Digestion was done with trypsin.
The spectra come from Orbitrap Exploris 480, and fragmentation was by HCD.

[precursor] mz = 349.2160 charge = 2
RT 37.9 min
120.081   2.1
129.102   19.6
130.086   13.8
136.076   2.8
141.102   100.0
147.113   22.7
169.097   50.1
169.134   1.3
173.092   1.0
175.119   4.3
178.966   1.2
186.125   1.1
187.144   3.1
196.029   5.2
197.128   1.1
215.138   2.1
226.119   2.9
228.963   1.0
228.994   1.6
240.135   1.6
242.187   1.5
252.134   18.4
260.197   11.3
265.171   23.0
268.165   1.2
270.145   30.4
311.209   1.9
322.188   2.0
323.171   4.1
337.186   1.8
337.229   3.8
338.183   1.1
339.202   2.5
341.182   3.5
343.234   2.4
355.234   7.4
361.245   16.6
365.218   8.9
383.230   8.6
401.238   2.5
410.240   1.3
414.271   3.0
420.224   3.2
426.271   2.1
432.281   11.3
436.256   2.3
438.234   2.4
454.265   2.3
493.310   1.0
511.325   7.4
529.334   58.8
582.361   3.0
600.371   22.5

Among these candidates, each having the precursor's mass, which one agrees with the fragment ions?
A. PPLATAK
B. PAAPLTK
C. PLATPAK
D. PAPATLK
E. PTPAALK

Best fit: D
Totals of matched b and y ions: 2 for A, 8 for B, 3 for C, 10 for D and 4 for E.

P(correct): 99%
Assigned peaks:
  147.113 y1
  260.197 y2
  361.245 y3
  432.281 y4
  529.334 y5
  265.171 y5^2
  600.371 y6
  169.097 b2
  337.186 b4
  438.234 b5
  129.102 y1-H2O
  130.086 y1-NH3
  242.187 y2-H2O
  343.234 y3-H2O
  414.271 y4-H2O
  511.325 y5-H2O
  582.361 y6-H2O
  420.224 b5-H2O
  141.102 a2
  410.240 a5
  173.092 int. AT
  187.144 int. TL-CO
  197.128 int. TL-H2O
  215.138 int. TL
  240.135 int. APA
  252.134 int. PAT-H2O
  270.145 int. PAT
  341.182 int. APAT
  383.230 int. PATL